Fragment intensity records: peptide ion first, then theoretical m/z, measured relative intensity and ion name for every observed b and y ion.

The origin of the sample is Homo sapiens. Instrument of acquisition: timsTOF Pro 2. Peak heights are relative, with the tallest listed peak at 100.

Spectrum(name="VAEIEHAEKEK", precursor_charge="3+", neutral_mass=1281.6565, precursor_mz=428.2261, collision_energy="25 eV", peaks=[(371.198, 44, "y6++"), (404.250, 100, "y3+"), (413.239, 38, "b4+"), (435.719, 24, "y7++"), (440.214, 14, "b8++"), (492.261, 20, "y8++"), (533.293, 31, "y4+"), (556.783, 35, "y9++"), (592.301, 67, "y10++"), (604.330, 68, "y5+"), (741.389, 21, "y6+"), (870.432, 29, "y7+"), (983.516, 38, "y8+"), (1112.558, 35, "y9+")])

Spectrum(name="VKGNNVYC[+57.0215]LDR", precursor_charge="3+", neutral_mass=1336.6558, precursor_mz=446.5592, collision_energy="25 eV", peaks=[(290.146, 41, "y2+"), (403.230, 23, "y3+"), (513.278, 77, "b5+"), (563.261, 100, "y4+"), (612.346, 39, "b6+"), (726.324, 96, "y5+"), (775.410, 6, "b7+")])

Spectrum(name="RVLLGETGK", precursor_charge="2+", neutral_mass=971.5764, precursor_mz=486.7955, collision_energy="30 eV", peaks=[(204.134, 31, "y2+"), (256.177, 20, "b2+"), (305.182, 44, "y3+"), (369.261, 19, "b3+"), (434.225, 4, "y4+"), (482.345, 50, "b4+"), (491.246, 20, "y5+"), (539.366, 28, "b5+"), (604.330, 4, "y6+"), (668.409, 100, "b6+"), (717.414, 17, "y7+"), (769.457, 20, "b7+"), (826.478, 4, "b8+")])